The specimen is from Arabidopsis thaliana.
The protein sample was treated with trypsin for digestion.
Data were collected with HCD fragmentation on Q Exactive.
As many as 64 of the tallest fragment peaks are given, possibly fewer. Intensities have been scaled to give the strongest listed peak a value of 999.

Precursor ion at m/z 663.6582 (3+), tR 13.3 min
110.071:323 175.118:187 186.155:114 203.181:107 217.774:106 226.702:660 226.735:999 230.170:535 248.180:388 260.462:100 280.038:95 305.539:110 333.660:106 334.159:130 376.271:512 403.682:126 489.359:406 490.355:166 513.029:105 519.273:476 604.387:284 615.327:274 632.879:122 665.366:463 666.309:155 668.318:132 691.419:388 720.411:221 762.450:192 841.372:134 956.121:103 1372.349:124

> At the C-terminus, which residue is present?
Lysine [K].

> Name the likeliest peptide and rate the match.
(tmt)-MSAM(ox)SSASDNASDLK(tmt)
Probability correct: 95%

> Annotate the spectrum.
cleaved tag 230.170; y1 376.271; y2 489.359; y2 13C 490.355; b3 519.273; y3 604.387; b4 666.309; y4 691.419; y5 762.450

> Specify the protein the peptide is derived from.
ATP synthase gamma chain 1, chloroplastic (ATPC1, Q01908), residues 329 to 343 (not unique: other genes encoding it, 2).

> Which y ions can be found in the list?
y1, y2, y3, y4 and y5.

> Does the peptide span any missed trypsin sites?
Count: 0.

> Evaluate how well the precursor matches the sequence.
Theory gives m/z 663.6605; the error is then -3.4 ppm.